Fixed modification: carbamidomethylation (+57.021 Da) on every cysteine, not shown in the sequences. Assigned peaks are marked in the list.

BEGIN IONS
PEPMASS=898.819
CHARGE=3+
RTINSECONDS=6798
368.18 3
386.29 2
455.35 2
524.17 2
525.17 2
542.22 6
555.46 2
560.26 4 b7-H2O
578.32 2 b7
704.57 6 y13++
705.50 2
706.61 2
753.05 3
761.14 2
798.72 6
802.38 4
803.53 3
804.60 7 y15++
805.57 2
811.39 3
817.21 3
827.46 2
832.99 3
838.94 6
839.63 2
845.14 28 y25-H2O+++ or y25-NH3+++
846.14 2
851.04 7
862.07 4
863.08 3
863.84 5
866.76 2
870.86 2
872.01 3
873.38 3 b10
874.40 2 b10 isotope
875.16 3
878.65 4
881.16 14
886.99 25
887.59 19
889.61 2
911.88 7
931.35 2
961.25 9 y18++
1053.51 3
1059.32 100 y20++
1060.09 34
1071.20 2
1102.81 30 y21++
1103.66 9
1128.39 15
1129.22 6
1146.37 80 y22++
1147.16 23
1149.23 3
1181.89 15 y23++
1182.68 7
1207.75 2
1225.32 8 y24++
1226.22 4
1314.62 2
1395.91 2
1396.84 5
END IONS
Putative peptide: GSTSASSPVVVDSIGPVSLIGINRPER
Conf.: fairly high
Could also be: none close
Modified residues: none
Matched intensity: 51%
Bonds covered: 9 of 26
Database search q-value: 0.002

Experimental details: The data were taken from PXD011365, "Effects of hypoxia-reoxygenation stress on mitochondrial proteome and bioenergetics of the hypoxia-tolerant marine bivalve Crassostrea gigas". Species sampled: Magallana gigas. Recorded for this sample: material: gill mitochondria; extract: phosphoprotein-enriched mitochondrial proteins. Proteins were digested with trypsin. These are CID spectra. The fragment scans are low resolution (about ±0.5 m/z).